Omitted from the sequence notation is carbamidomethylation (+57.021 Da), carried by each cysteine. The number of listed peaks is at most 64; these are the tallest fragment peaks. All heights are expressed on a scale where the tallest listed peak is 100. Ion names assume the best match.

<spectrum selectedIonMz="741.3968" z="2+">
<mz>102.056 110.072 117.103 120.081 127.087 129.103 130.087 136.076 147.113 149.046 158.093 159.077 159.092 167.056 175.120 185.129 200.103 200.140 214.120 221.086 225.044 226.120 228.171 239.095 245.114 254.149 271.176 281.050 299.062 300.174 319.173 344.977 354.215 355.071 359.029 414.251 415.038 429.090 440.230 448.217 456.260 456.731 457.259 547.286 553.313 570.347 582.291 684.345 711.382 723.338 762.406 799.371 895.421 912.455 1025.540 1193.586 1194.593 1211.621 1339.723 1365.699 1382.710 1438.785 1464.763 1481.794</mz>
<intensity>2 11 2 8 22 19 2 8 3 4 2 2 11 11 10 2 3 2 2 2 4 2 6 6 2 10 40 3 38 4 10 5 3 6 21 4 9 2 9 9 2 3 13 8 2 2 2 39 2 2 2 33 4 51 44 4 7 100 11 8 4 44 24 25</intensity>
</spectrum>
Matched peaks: 175.120 y_1 +R, 319.173 y_3 +GS, 448.217 y_4 +E, 547.286 y_5 +V, 684.345 y_6 +H, 799.371 y_7 +D, 912.455 y_8 +L, 456.731 y_8^2, 1025.540 y_9 +I, 1211.621 y_10 +W, 1382.710 y_11 +K[Carbamyl], 271.176 b_2 +VK[Carbamyl], 457.259 b_3 +W, 570.347 b_4 +I, 158.093 y_1-NH3, 895.421 y_8-NH3, 1194.593 y_10-NH3, 1365.699 y_11-NH3, 254.149 b_2-NH3, 440.230 b_3-NH3, 553.313 b_4-NH3, 1481.794 p, 300.174 WI internal, 102.056 Imm-E, 110.072 Imm-H, 159.092 Imm-W
Proposed sequence: VK[Carbamyl]WILDHVEGSR [0.85]
Molecular formula: C66H104N20O19
Intensity explained: 61%
Cleavages seen: 10 of 11
Protein match: Glycerol kinase (glpK, A0ABD0BJI0)
Residues: 142-153
Observed mass: 1480.779 Da
Order taken from the database: G10-S11

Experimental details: The sample was obtained from Enterobacter cloacae. Sample conditions: strain: ATCC 23355; material: cell lysate; extract: streptavidin enrichment of click-labelled proteins. Digestion: trypsin. MS instrument: Q Exactive Plus. Where isotope peaks gave a fragment's charge, it was converted to its singly charged m/z.